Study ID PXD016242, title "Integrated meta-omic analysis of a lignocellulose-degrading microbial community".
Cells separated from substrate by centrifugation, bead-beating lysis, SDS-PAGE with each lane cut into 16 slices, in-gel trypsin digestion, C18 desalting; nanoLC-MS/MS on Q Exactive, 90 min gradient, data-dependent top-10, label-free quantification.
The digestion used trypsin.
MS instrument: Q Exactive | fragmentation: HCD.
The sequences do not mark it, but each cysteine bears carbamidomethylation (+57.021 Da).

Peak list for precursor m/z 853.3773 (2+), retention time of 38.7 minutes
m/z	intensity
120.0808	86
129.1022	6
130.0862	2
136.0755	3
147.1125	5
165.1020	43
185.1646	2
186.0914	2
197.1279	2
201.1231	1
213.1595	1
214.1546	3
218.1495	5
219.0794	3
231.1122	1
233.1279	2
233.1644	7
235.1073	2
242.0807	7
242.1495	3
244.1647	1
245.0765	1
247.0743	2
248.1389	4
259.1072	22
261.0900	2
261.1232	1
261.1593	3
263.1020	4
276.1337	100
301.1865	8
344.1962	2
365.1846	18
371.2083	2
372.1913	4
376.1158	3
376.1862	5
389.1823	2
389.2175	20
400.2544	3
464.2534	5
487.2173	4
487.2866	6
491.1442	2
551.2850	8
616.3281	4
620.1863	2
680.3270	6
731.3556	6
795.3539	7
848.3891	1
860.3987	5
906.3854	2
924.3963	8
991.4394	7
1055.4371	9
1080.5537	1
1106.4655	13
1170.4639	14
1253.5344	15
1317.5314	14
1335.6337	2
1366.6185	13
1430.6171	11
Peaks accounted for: 147.1125 = y1+ | 218.1495 = y2+ | 365.1846 = y3+ | 464.2534 = y4+ | 551.2850 = y5+ | 680.3270 = y6+ | 795.3539 = y7+ | 924.3963 = y8+ | 1055.4371 = y9+ | 1170.4639 = y10+ | 1317.5314 = y11+ | 1430.6171 = y12+ | 276.1337 = b2+ | 389.2175 = b3+ | 129.1022 = y1-H2O+ | 130.0862 = y1-NH3+ | 201.1231 = y2-NH3+ | 301.1865 = y3-CH4SO+ | 400.2544 = y4-CH4SO+ | 487.2866 = y5-CH4SO+ | 616.3281 = y6-CH4SO+ | 731.3556 = y7-CH4SO+ | 860.3987 = y8-CH4SO+ | 906.3854 = y8-H2O+ | 991.4394 = y9-CH4SO+ | 1106.4655 = y10-CH4SO+ | 1253.5344 = y11-CH4SO+ | 1366.6185 = y12-CH4SO+ | 259.1072 = b2-NH3+ | 371.2083 = b3-H2O+ | 372.1913 = b3-NH3+ | 248.1389 = a2+ | 214.1546 = internal-QL-CO | 219.0794 = internal-M[Oxidation]A | 233.1644 = internal-LF-CO | 235.1073 = internal-FD-CO | 242.1495 = internal-QL | 245.0765 = internal-ED | 247.0743 = internal-DM | 261.0900 = internal-ME | 261.1593 = internal-LF | 263.1020 = internal-FD | 376.1158 = internal-DME | 376.1862 = internal-LFD | 491.1442 = internal-DMED | 120.0808 = immonium F
Peptide call: FQLFDMEDESVM[Oxidation]AK (secure, 99%)
Modified residues: oxidation on M12
Monoisotopic mass: 1704.7375 Da
Mass error: +1.5 ppm
Explained intensity: 86%
Cleavages seen: 12 of 13
Precursor neutral mass: 1704.740 Da